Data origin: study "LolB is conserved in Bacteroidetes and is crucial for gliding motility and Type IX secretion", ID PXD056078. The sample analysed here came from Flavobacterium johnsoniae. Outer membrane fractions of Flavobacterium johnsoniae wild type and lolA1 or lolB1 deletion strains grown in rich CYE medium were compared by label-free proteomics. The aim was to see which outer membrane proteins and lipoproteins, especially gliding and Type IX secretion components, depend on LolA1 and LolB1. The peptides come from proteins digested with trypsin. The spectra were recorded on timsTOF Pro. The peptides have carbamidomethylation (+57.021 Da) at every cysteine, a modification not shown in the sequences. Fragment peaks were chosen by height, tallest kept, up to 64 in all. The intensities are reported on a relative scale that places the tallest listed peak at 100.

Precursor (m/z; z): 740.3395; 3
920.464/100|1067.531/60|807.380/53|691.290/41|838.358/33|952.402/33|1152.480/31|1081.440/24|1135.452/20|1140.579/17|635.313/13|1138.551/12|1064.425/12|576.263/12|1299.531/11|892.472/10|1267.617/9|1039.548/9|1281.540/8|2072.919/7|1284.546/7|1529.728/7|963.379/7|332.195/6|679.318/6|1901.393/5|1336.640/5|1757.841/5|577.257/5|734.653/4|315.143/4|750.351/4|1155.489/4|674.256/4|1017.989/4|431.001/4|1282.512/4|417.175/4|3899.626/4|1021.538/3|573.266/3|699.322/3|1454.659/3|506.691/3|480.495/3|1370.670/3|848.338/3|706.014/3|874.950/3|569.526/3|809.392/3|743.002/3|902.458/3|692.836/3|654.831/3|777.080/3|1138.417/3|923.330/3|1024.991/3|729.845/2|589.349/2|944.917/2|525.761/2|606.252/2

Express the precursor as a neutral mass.
The expression (m/z − 1.00728) × 3 evaluates to 2217.997 Da.

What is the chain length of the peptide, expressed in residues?
19 residues long.

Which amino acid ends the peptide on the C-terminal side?
It is lysine (K).

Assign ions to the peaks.
b8 920.464, b9 1067.531, b7 807.380, y6 691.290, y7 838.358, y8 952.402, y10 1152.480, y9 1081.440, y10-NH3 1135.452, y9-NH3 1064.425, y5 576.263, y11 1299.531, a8 892.472, b11 1267.617, y11-H2O 1281.540, b18 2072.919, y3 332.195, b5 679.318, prec-NH3 3+ 734.653, b6 750.351, y6-NH3 674.256, y11-NH3 1282.512, b8-H2O 902.458, b9-NH3 2+ 525.761

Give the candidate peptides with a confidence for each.
#1 RPYFDAGLFAENFDDENAK, probability 99%

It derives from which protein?
Hydrogenase (BKM63_22910, A0A1J7C1V8), residues 242 to 260.

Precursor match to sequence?
The calculated m/z equals 740.3395; accordingly, the error equals 0.0 ppm.

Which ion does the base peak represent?
m/z 920.464 is identified as b8, representing the first 8 residues (RPYFDAGL), charge 1+.

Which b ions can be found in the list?
b5, b6, b7, b8, b9, b11 and b18.